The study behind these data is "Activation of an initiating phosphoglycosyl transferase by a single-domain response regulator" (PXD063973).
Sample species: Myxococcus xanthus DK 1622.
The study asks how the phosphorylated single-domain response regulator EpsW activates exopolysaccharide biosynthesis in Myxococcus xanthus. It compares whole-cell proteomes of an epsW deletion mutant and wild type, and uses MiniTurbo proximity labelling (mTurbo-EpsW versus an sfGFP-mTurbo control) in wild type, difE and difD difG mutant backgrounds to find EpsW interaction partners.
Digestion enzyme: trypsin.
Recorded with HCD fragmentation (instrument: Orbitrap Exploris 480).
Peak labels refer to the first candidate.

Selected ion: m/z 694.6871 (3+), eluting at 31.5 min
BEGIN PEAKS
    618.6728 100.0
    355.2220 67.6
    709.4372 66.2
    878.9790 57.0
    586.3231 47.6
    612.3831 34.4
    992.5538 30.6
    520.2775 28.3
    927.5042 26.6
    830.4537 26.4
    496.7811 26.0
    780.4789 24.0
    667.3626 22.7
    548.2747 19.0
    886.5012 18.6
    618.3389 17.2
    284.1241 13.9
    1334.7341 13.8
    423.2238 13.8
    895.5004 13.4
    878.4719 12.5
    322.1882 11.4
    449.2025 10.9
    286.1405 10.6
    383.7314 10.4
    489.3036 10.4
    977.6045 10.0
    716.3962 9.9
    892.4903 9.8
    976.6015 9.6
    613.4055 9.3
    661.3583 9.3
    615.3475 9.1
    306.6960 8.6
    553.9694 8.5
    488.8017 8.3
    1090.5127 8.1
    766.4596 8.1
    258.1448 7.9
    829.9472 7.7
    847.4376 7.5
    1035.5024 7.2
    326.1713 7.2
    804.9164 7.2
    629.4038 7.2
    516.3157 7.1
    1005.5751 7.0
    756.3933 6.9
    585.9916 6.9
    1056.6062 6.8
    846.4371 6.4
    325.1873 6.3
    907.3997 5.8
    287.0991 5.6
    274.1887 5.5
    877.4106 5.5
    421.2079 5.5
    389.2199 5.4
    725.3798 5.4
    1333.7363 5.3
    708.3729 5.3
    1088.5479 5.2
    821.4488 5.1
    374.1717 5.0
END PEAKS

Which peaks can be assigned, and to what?
  274.1887 y2
  612.3831 y5
  306.6960 y5++
  709.4372 y6
  355.2220 y6++
  780.4789 y7
  895.5004 y8
  992.5538 y9
  496.7811 y9++
  286.1405 b3
  449.2025 b4
  548.2747 b5
  661.3583 b6
  846.4371 b8
  1090.5127 b10
  878.4719 y8-NH3
  258.1448 a3
  421.2079 a4
  520.2775 a5
  284.1241 internal-PDA

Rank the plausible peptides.
N[+0.9840]GIYVLNADEPDAPPQIVR
Conf.: very high